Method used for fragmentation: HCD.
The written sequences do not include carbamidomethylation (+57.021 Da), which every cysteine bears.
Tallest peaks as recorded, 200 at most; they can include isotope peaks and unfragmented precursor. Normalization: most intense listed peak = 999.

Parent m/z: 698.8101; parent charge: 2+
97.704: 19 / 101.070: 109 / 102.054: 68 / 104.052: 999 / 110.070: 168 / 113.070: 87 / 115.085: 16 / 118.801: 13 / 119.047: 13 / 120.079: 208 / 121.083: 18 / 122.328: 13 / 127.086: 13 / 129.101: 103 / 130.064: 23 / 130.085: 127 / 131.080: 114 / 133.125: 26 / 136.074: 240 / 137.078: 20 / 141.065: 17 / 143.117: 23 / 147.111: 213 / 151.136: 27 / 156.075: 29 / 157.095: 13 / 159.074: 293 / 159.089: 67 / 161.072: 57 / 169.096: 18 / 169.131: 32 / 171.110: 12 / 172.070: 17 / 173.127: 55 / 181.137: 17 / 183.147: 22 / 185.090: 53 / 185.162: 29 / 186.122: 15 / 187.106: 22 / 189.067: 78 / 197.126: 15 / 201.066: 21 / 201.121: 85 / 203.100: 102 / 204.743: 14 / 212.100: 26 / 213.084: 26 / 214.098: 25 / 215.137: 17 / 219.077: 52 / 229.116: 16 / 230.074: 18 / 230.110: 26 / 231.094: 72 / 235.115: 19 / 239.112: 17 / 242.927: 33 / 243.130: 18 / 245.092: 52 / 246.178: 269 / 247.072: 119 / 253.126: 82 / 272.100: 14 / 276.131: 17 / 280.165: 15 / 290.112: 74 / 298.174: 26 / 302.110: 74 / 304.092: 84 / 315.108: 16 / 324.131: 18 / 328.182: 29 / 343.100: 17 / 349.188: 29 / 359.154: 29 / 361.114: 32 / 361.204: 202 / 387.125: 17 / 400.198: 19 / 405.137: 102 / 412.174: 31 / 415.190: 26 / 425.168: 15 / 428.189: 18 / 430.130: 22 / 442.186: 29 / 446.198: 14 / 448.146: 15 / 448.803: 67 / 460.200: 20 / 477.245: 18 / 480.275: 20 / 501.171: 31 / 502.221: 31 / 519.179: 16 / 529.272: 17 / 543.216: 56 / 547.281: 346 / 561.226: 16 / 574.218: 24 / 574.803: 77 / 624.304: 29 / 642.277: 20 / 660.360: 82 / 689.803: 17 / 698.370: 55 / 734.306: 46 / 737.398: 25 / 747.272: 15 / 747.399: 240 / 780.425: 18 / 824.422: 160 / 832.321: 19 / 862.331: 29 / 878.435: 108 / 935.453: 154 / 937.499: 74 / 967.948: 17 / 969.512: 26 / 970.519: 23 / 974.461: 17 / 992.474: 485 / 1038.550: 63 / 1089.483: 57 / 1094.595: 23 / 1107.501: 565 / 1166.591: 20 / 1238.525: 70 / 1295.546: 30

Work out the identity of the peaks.
104.052 imm M; 129.101 y(1)-H2O; 130.085 y(1)-NH3; 131.080 a(2); 141.065 b(2)-H2O; 147.111 y(1); 159.074 b(2); 159.089 imm W; 161.072 internal-GM-CO; 173.127 internal-SI-CO; 189.067 internal-GM; 201.066 internal-MS-H2O; 201.121 internal-SI; 219.077 internal-MS; 230.074 internal-DGG; 246.178 y(2); 247.072 internal-MD; 272.100 b(3)-H2O; 290.112 b(3); 302.110 internal-WD; 304.092 internal-GMD; 361.114 internal-GMDG; 361.204 y(3); 387.125 b(4)-H2O; 405.137 b(4); 415.190 internal-IWD; 501.171 b(6)-H2O; 502.221 internal-SIWD; 519.179 b(6); 529.272 y(4)-H2O; 547.281 y(4); 660.360 y(5); 689.803 precursor-H2O 2+; 747.399 y(6); 832.321 b(9)-H2O; 878.435 y(7); 935.453 y(8); 974.461 y(9)-H2O; 992.474 y(9); 1089.483 y(10)-H2O; 1107.501 y(10)

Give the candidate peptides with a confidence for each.
TGMDGGMSIWDVK
Assignment confidence: 0.99
Other possibilities: n/a

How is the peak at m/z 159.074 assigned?
m/z 159.074 = b(2); the first 2 residues (TG), charge 1+.